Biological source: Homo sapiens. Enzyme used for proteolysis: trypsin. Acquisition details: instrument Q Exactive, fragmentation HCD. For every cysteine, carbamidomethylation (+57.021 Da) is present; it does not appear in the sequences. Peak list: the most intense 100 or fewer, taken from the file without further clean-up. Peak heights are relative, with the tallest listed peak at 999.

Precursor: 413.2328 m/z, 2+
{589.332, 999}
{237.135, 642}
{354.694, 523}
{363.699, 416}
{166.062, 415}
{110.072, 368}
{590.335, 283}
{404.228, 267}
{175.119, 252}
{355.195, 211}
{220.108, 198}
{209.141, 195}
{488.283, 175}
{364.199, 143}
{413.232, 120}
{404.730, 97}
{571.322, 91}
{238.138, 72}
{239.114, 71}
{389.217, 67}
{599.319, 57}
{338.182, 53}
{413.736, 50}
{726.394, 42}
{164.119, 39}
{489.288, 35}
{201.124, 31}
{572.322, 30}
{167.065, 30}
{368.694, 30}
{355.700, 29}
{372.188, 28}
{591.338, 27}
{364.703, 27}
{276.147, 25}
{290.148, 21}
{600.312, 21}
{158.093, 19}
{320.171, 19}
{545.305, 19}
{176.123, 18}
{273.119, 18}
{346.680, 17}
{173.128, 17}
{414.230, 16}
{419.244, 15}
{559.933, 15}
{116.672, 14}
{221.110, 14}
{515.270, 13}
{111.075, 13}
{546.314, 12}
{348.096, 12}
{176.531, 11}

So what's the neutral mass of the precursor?
Neutral mass: 824.451 Da; formula: (m/z − 1.00728) × 2.

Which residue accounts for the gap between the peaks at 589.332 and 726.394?
The two peaks differ by 137.062; this matches histidine (H), residue mass 137.059.

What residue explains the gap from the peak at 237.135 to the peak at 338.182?
The separation is 101.047, consistent with threonine (T) at residue mass 101.048.

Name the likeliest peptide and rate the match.
1. VHTVVDR - 99%

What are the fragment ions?
- 589.332: y5
- 237.135: b2
- 354.694: y6-H2O++
- 363.699: y6++
- 110.072: Imm-H
- 590.335: y5 isotope
- 404.228: parent-H2O++
- 175.119: y1
- 355.195: y6-H2O++ isotope
- 209.141: a2
- 488.283: y4
- 364.199: y6++ isotope
- 413.232: parent++
- 404.730: parent-H2O++ isotope
- 571.322: y5-H2O
- 238.138: b2 isotope
- 239.114: internal-HT
- 389.217: y3
- 338.182: b3
- 413.736: parent++ isotope
- 726.394: y6
- 489.288: y4 isotope
- 201.124: internal-TV
- 572.322: y5-H2O isotope
- 355.700: y6-H2O++ 2nd isotope
- 372.188: y3-NH3
- 591.338: y5 2nd isotope
- 364.703: y6++ 2nd isotope
- 290.148: y2
- 158.093: y1-NH3
- 320.171: b3-H2O
- 176.123: y1 isotope
- 273.119: y2-NH3
- 173.128: internal-TV-CO
- 419.244: b4-H2O
- 111.075: Imm-H isotope

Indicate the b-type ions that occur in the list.
b2 and b3.

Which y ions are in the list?
y1, y2, y3, y4, y5 and y6.

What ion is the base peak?
At m/z 589.332: y5, corresponding to the last 5 residues (TVVDR), charge 1+.